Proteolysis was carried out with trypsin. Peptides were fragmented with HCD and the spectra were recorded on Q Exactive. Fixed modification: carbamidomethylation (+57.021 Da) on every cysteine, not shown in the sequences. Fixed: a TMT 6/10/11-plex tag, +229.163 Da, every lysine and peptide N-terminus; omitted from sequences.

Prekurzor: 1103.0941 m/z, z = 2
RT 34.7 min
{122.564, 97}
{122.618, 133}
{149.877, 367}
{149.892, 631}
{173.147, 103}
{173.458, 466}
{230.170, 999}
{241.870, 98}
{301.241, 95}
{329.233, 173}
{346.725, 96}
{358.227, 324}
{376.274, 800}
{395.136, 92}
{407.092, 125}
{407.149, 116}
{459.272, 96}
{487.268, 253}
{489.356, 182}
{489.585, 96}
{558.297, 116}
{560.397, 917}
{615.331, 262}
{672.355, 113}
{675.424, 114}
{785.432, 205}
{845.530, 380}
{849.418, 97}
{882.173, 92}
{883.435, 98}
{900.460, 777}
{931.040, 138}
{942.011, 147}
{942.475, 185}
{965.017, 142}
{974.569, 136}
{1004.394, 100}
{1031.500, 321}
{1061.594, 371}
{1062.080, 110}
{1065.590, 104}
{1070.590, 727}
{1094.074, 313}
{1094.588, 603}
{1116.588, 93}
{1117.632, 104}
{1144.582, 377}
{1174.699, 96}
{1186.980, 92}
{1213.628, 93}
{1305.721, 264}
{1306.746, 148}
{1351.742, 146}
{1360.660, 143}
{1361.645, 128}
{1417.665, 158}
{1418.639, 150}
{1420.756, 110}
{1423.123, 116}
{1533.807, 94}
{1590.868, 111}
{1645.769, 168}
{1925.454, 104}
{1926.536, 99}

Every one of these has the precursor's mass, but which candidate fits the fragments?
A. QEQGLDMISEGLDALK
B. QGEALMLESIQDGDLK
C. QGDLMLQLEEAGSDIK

A = QEQGLDMISEGLDALK. Matched fragment ions of the b and y series: 22 for A, 5 for B and 3 for C.

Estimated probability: 0.99
Annotated peaks: 230.170 [intact tag], 560.397 [y3], 376.274 [y1], 900.460 [b6], 1094.588 [p-NH3^2], 845.530 [y6], 1144.582 [b8], 1061.594 [y8], 358.227 [b1], 1031.500 [b7], 1094.074 [p-H2O^2], 1305.721 [y10], 615.331 [b3], 487.268 [b2], 785.432 [b5], 489.356 [y2], 1645.769 [b13], 1417.665 [b11], 1360.660 [b10], 974.569 [y7], 675.424 [y4], 672.355 [b4], 1590.868 [y13], 1420.756 [y11], 883.435 [b6-NH3], 459.272 [a2], 1174.699 [y9], 1213.628 [b9-H2O], 1116.588 [a8]